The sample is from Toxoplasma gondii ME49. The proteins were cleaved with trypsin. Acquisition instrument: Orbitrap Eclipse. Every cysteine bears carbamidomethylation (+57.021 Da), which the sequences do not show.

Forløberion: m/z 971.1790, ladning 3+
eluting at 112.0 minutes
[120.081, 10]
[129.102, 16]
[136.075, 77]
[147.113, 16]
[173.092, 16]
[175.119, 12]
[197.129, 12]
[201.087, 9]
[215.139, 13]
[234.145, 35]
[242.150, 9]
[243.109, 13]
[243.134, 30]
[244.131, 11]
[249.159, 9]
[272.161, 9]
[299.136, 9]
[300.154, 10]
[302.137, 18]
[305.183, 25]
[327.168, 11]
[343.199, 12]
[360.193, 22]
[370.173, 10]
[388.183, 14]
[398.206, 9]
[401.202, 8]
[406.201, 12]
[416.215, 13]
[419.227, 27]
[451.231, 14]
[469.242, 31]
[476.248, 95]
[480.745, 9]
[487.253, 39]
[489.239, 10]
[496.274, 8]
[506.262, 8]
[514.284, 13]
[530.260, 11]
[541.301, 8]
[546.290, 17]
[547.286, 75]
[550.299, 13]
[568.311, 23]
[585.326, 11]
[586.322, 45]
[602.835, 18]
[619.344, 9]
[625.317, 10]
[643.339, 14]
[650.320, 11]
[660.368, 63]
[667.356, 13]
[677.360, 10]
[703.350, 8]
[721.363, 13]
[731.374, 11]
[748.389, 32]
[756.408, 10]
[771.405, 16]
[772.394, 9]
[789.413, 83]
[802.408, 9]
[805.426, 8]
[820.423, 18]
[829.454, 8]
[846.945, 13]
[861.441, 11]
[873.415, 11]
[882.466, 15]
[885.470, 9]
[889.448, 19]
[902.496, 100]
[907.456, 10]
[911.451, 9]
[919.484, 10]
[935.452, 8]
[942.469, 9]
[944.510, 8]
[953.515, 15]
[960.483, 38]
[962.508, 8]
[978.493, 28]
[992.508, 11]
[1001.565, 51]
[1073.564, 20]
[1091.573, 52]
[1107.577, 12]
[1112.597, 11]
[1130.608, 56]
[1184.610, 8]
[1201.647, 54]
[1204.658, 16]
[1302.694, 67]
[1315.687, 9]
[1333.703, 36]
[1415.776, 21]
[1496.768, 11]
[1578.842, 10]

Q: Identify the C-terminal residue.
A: K = lysine.

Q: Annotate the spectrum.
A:
- 147.11: y1
- 234.15: y2
- 305.18: y3
- 419.23: y4
- 476.25: y5
- 547.29: y6
- 660.37: y7
- 789.41: y8
- 902.50: y9
- 1001.57: y10
- 1130.61: y11
- 1201.65: y12
- 1302.69: y13
- 1415.78: y14
- 1578.84: y15
- 244.13: b3
- 416.22: b5
- 487.25: b6
- 586.32: b7
- 820.42: b9
- 907.46: b10
- 978.49: b11
- 1091.57: b12
- 1204.66: b13
- 1333.70: b14
- 1496.77: b15
- 530.26: y6-NH3
- 643.34: y7-NH3
- 771.41: y8-H2O
- 885.47: y9-NH3
- 1112.60: y11-H2O
- 1184.61: y12-NH3
- 327.17: b4-H2O
- 398.21: b5-H2O
- 469.24: b6-H2O
- 568.31: b7-H2O
- 731.37: b8-H2O
- 802.41: b9-H2O
- 889.45: b10-H2O
- 960.48: b11-H2O
- 1073.56: b12-H2O
- 1315.69: b14-H2O
- 129.10: a2
- 173.09: internal TA
- 197.13: internal LT-H2O
- 201.09: internal AE
- 215.14: internal LT
- 242.15: internal AAV
- 243.11: internal AGN
- 243.13: internal LE
- 272.16: internal SAI
- 300.15: internal AEV
- 302.14: internal TAE
- 343.20: internal TAAV
- 401.20: internal TAEV
- 406.20: internal LEY
- 136.08: imm Y

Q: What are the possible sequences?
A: VGSTAAVYASAILEYLTAEVLELAGNASK, confident, 99%